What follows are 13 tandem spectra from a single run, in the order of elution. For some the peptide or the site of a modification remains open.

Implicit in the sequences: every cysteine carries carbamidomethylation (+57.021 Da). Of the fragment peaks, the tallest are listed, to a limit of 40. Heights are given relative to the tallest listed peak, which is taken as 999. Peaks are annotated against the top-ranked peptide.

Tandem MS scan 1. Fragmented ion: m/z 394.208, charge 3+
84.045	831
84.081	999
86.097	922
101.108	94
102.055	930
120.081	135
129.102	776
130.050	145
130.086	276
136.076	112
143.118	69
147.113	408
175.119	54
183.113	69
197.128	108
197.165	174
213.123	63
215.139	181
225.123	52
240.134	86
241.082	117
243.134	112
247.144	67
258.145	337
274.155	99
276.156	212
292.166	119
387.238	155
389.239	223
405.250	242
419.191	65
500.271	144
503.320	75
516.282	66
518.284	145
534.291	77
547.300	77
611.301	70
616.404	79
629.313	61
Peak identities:
- y1, 147.113
- y2, 276.156
- y3, 389.239
- y4, 518.284
- b2, 292.166
- b3, 405.250
- b4, 534.291
- y1-H2O, 129.102
- y1-NH3, 130.086
- y2-H2O, 258.145
- y4-H2O, 500.271
- y5-H2O, 629.313
- b2-H2O, 274.155
- b3-H2O, 387.238
- b4-H2O, 516.282
- a1, 101.108
- LE-CO internal, 215.139
- LE-H2O internal, 225.123
- LE internal, 243.134
- imm(E-H2O), 84.045
- imm(K-NH3), 84.081
- imm(L/I), 86.097
- imm(E), 102.055
- imm(Y), 136.076
First choice: KYLEEELEK
Certainty: secure
PTMs: none
Matched intensity: 84%
Bonds covered: 7 of 8
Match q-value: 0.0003
Neutral mass: 1179.602 Da

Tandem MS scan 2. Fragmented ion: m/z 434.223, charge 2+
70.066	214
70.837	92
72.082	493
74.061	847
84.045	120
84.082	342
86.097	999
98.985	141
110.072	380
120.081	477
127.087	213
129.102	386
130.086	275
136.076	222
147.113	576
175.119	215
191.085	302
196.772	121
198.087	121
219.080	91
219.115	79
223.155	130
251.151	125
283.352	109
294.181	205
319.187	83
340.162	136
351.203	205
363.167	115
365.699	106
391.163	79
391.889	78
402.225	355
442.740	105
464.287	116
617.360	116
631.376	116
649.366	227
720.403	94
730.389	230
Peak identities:
- y1, 147.113
- y2, 294.181
- y3, 351.203
- y4, 464.287
- y6, 649.366
- y7, 720.403
- b2, 219.080
- y1-H2O, 129.102
- y1-NH3, 130.086
- b4-CH4SO, 340.162
- a2, 191.085
- precursor-CH4SO++, 402.225
- imm(K-NH3), 84.082
- imm(L/I), 86.097
- imm(F), 120.081
First choice: M[Oxidation]AANLGFK
Certainty: secure
PTMs: oxidation on M1
Matched intensity: 51%
Bonds covered: 6 of 7
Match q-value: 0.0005
Source protein: Succinate--CoA ligase [GDP-forming] subunit beta, mitochondrial (SUCLG2, A0A8P4GB30)
Neutral mass: 866.431 Da

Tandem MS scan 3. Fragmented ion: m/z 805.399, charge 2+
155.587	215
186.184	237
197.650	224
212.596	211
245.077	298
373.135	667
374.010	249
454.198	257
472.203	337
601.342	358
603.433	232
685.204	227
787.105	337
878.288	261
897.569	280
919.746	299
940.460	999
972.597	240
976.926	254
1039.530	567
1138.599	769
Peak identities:
- y5, 601.342
- y8, 940.460
- y9, 1039.530
- y10, 1138.599
- b2, 245.077
- b3, 373.135
- b4, 472.203
- b4-H2O, 454.198
First choice: DEQVVVSHDANLQR
Certainty: probable
PTMs: none
Matched intensity: 57%
Bonds covered: 6 of 13
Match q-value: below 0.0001
Source protein: Glycerophosphodiester phosphodiesterase domain containing 1 (gdpd1, A0A8C4E752)
Neutral mass: 1608.783 Da

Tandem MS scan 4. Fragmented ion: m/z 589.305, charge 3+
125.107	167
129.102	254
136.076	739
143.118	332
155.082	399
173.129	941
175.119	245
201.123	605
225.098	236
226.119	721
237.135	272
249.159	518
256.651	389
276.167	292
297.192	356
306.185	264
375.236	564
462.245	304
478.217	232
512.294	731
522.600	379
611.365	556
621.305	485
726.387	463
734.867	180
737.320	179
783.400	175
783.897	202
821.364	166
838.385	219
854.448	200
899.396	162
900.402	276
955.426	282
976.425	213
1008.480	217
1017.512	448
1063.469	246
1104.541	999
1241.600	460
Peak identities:
- y1, 175.119
- y2, 276.167
- y3, 375.236
- y4, 512.294
- y4++, 256.651
- y5, 611.365
- y5++, 306.185
- y6, 726.387
- y7, 854.448
- y8, 1017.512
- y9, 1104.541
- y10, 1241.600
- y10++, 621.305
- y13++, 734.867
- y14++, 783.400
- y14+++, 522.600
- b2, 201.123
- a2, 173.129
- PG internal, 155.082
- HS internal, 225.098
- PGA internal, 226.119
- VH internal, 237.135
- PGAVH internal, 462.245
- imm(Y), 136.076
- y14++ isotope, 783.897
First choice: LSPGAVHSYQDVHVTR
Certainty: secure
PTMs: none
Matched intensity: 75%
Bonds covered: 12 of 15
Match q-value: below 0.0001
Source protein: Ubiquinol-cytochrome c reductase core protein 2b (uqcrc2b, A0A8C4GX92)
Neutral mass: 1764.893 Da

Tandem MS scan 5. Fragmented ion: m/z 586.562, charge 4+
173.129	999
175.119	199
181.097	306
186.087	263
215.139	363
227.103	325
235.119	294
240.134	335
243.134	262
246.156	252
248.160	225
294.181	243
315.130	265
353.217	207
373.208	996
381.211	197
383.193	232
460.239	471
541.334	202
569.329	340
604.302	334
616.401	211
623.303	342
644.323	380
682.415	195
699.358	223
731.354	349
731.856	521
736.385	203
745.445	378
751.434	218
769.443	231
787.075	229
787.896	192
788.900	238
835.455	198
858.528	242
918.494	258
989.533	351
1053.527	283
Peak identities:
- y3, 373.208
- y4, 460.239
- y5, 623.303
- y6, 736.385
- y7, 835.455
- y9, 1053.527
- y11++, 644.323
- y13++, 731.354
- y14++, 787.896
- b2, 243.134
- b5, 569.329
- b6, 682.415
- b7, 769.443
- y8-CH4SO, 918.494
- y9-CH4SO, 989.533
- y13-CH4SO++, 699.358
- b3-H2O, 353.217
- b7-H2O, 751.434
- a2, 215.139
- a5, 541.334
- PE internal, 227.103
- PH internal, 235.119
- y13++ isotope, 731.856
First choice: LEKPTISLSSPHAM[Oxidation]VIYSPEK
Certainty: secure
PTMs: oxidation on M14
Matched intensity: 59%
Bonds covered: 12 of 20
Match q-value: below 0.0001
Source protein: Soluble scavenger receptor cysteine-rich domain-containing protein SSC5D (LOC127367859, A0A8C4EB76)
Neutral mass: 2342.219 Da

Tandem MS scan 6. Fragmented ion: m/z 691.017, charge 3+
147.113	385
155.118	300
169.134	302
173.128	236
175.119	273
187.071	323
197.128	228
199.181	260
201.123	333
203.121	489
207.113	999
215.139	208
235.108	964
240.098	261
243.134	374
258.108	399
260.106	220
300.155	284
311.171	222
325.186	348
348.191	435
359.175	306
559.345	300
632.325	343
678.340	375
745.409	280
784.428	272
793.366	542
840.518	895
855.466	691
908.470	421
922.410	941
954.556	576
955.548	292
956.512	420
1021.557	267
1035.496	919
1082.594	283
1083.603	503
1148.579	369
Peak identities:
- y1, 147.113
- y7, 784.428
- y8, 855.466
- y10, 1082.594
- b2, 187.071
- b3, 258.108
- b3-H2O, 240.098
First choice: EGAVSFDSPVQVATLQSAHK
Certainty: probable
PTMs: none
Matched intensity: 16%
Bonds covered: 6 of 19
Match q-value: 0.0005
Source protein: FAM21/CAPZIP domain-containing protein (washc2c, A0A8C4FGQ8)
Neutral mass: 2070.029 Da
Probable co-eluting peptide: ADIENPAIVIEAK, charge 2, m/z 691.88; its peaks: b3 300.155, y5 559.345, y8 840.518, y9 954.556, y10 1083.603

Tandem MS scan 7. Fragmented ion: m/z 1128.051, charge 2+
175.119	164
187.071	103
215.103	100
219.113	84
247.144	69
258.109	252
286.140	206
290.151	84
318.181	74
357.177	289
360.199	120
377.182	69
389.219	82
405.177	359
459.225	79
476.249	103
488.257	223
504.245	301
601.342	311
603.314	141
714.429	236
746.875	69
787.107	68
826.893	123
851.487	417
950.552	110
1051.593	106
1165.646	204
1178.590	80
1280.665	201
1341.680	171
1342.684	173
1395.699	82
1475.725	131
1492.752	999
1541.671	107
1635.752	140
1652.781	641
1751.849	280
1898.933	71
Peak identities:
- y1, 175.119
- y3, 360.199
- y4, 488.257
- y5, 601.342
- y6, 714.429
- y7, 851.487
- y8, 950.552
- y9, 1051.593
- y10, 1165.646
- y11, 1280.665
- y12, 1395.699
- y13, 1492.752
- y13++, 746.875
- y14, 1652.781
- y14++, 826.893
- y15, 1751.849
- y16, 1898.933
- b2, 215.103
- b3, 286.140
- b4, 357.177
- b5, 504.245
- b6, 603.314
- b14, 1541.671
- y13-NH3, 1475.725
- y14-NH3, 1635.752
- a5, 476.249
- DA internal, 187.071
- AF internal, 219.113
- FV internal, 247.144
- DAA internal, 258.109
- AAF internal, 290.151
- AFV internal, 318.181
- AAFV internal, 389.219
- DAAF internal, 405.177
First choice: VDAAFVCPDDNTVHIIQGQR
Certainty: secure
PTMs: only the fixed ones
Matched intensity: 92%
Bonds covered: 17 of 19
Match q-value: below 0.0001
Neutral mass: 2254.087 Da

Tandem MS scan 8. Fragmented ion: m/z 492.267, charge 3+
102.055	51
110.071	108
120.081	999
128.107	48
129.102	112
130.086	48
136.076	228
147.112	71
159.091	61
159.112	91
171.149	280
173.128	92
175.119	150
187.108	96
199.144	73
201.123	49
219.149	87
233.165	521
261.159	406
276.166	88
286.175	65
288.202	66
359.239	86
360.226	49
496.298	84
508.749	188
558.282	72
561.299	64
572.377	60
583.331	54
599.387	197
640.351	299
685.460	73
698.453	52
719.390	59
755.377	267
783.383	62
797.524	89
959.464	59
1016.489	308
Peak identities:
- y1, 175.119
- y2, 288.202
- y3, 359.239
- y4, 496.298
- y5, 583.331
- y6, 640.351
- y7, 755.377
- y9, 959.464
- y10, 1016.489
- y10++, 508.749
- y11++, 558.282
- b2, 261.159
- b3, 360.226
- a2, 233.165
- VV-CO internal, 171.149
- VV internal, 199.144
- imm(H), 110.071
- imm(F), 120.081
First choice: LFVVGGFDGSHALR
Certainty: secure
PTMs: none
Matched intensity: 69%
Bonds covered: 11 of 13
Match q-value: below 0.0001
Source protein: Influenza virus NS1A binding protein a (ivns1abpa, A0A8C4IV89)
Neutral mass: 1473.779 Da

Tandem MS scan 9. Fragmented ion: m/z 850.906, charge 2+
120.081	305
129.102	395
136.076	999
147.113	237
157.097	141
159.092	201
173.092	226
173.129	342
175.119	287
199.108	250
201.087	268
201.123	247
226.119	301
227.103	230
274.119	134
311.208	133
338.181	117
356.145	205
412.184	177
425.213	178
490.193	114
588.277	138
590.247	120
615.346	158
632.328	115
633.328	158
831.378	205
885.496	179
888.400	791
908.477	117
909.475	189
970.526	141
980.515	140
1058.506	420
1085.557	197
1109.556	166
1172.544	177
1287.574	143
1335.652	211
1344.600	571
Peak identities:
- y1, 175.119
- y2, 338.181
- y3, 425.213
- y4, 588.277
- y6, 831.378
- y7, 888.400
- y9, 1058.506
- y10, 1172.544
- y11, 1287.574
- y12, 1344.600
- b2, 157.097
- b3-H2O, 226.119
- a2, 129.102
- SI-CO internal, 173.129
- SI internal, 201.123
- imm(Y), 136.076
- imm(W), 159.092
First choice: VGSIGDNGLGGWYSYR
Certainty: secure
PTMs: none
Matched intensity: 58%
Bonds covered: 11 of 15
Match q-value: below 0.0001
Source protein: Zgc:65997 (zgc:65997, A0A8P4KI41)
Neutral mass: 1699.797 Da

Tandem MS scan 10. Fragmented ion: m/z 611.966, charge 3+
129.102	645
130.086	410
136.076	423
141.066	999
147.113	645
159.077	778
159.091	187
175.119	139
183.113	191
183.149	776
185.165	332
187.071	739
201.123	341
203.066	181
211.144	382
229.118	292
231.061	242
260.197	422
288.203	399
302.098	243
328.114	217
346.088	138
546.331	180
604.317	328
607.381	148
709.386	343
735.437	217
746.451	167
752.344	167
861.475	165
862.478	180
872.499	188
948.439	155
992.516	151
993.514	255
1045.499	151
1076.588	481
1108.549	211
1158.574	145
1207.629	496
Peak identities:
- y1, 147.113
- y2, 260.197
- y5, 607.381
- y6, 735.437
- y7, 872.499
- y9, 1076.588
- y10, 1207.629
- y10++, 604.317
- y12++, 709.386
- b2, 187.071
- b3, 302.098
- y1-H2O, 129.102
- y1-NH3, 130.086
- a2, 159.077
- PI-CO internal, 183.149
- DD-CO internal, 203.066
- PI internal, 211.144
- DD internal, 231.061
- DDP internal, 328.114
- DDD internal, 346.088
First choice: ADDDPIMGFHQSFILK
Certainty: secure
PTMs: none
Matched intensity: 61%
Bonds covered: 10 of 15
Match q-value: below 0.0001
Source protein: Nuclear transport factor 2 (nutf2, A0A8C4DJH8)
Neutral mass: 1832.876 Da

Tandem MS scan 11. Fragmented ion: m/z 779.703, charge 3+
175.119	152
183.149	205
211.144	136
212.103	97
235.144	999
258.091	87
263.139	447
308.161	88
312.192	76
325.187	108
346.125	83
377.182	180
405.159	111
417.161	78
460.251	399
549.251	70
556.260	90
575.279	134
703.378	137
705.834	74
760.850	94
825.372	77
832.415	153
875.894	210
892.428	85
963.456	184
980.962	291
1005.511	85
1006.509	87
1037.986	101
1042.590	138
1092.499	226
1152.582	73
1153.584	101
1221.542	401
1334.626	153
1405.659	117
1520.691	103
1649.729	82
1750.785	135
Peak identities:
- y1, 175.119
- y4, 460.251
- y5, 575.279
- y6, 703.378
- y7, 832.415
- y8, 963.456
- y9, 1092.499
- y10, 1221.542
- y11, 1334.626
- y12, 1405.659
- y13, 1520.691
- y13++, 760.850
- y14, 1649.729
- y14++, 825.372
- y15, 1750.785
- y15++, 875.894
- y17++, 980.962
- y18++, 1037.986
- b2, 263.139
- b3, 377.182
- a2, 235.144
- PL-CO internal, 183.149
- PL internal, 211.144
- NP internal, 212.103
- PLT internal, 312.192
- NPL internal, 325.187
- TED internal, 346.125
- TEDA internal, 417.161
- PLTED internal, 556.260
First choice: YVNPLTEDAIEEMEKDGVER
Certainty: secure
PTMs: none
Matched intensity: 85%
Bonds covered: 15 of 19
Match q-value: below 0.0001
Source protein: Ferrochelatase (fech, A0A8P4KBL2)
Neutral mass: 2336.087 Da

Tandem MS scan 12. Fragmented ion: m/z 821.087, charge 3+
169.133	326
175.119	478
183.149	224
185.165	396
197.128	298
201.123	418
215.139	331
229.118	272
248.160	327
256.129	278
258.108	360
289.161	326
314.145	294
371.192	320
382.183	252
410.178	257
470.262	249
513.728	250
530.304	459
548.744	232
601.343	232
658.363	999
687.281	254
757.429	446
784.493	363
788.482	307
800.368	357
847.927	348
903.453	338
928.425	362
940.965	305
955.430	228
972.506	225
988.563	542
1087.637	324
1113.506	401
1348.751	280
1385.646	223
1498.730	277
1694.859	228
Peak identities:
- y2, 248.160
- y7, 788.482
- y9, 988.563
- y10, 1087.637
- y11++, 601.343
- y12, 1348.751
- b4, 410.178
- b6, 687.281
- b7, 800.368
- b8, 928.425
- b10, 1113.506
- y4-NH3++, 201.123
- b10-NH3++, 548.744
- a4, 382.183
- QNA internal, 314.145
First choice: SNAHYNLQNAFNVAEKELGLTK
Certainty: probable
PTMs: none
Matched intensity: 36%
Bonds covered: 10 of 21
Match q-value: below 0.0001
Source protein: Spectrin beta chain (sptbn2, A0A8C4DBY1)
Neutral mass: 2460.239 Da

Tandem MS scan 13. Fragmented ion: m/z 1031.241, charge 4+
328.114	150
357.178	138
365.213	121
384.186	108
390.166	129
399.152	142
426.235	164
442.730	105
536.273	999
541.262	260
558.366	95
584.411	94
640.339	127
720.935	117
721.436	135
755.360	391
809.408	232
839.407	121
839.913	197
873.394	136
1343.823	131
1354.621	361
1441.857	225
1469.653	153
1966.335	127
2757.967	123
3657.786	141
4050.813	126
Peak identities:
- y4, 536.273
- y7, 809.408
- y12, 1354.621
- y13, 1469.653
- b3, 357.178
- b8, 873.394
- DPD internal, 328.114
- PYE internal, 390.166
- PDDA internal, 399.152
- NPLT internal, 426.235
- PSLQD internal, 541.262
First choice: DLQDSVNTFGANNPLTNLVPSLQDVDPDDAFSSVPYEK
Certainty: uncertain
Neutral mass: 4120.935 Da

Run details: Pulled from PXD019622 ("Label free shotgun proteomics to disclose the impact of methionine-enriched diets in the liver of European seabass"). Species of origin: Dicentrarchus labrax. Sample conditions: material: liver; time: 85 days of feeding. For digestion, trypsin was used. Instrument for these spectra: Q Exactive.